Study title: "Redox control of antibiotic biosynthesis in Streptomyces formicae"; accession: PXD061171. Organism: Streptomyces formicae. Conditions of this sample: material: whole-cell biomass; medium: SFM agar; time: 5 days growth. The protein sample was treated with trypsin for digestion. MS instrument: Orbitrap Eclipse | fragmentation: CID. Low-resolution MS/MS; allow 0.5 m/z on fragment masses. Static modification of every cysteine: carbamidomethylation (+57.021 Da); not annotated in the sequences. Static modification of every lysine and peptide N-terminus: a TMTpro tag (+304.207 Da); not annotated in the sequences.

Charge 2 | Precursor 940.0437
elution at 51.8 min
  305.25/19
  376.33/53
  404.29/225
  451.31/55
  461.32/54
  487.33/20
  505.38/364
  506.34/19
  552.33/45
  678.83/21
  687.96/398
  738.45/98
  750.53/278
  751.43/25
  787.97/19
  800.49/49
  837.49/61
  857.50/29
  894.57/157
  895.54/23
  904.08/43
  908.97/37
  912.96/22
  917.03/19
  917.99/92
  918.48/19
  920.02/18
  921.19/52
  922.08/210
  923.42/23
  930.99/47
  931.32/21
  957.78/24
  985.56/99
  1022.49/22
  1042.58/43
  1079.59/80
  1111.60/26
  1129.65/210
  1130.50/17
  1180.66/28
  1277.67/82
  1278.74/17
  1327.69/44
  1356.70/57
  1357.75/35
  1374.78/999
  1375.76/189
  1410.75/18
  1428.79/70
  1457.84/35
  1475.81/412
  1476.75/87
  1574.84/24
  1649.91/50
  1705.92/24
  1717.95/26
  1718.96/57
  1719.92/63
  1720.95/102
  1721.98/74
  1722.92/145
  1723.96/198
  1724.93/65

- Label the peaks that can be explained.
  y1 451.31, y2 552.33, y4 750.53, y5 837.49, y6 894.57, y7 1022.49, y8 1079.59, y9 1180.66, y10 1277.67, y11 1374.78, y11 2+ 687.96, y12 1475.81, y12 2+ 738.45, b1 404.29, b2 505.38, b5 800.49, b6 857.50, b7 985.56, b8 1042.58, b9 1129.65, b11 1327.69, b12 1428.79, y11-H2O 1356.70, y12-H2O 1457.84, b2-H2O 487.33, b9-H2O 1111.60, b12-H2O 1410.75, a1 376.33, parent-H2O 2+ 930.99, b2 isotope 506.34, y4 isotope 751.43, y6 isotope 895.54, b9 isotope 1130.50, y10 isotope 1278.74, y11 isotope 1375.76, y12 isotope 1476.75

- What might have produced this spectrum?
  {"VTPPTGQGSPTTK": 0.99}

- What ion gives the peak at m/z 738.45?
  m/z 738.45, ion y12 2+, the last 12 residues (TPPTGQGSPTTK), charge 2+.

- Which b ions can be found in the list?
  b1, b2, b5, b6, b7, b8, b9, b11 and b12.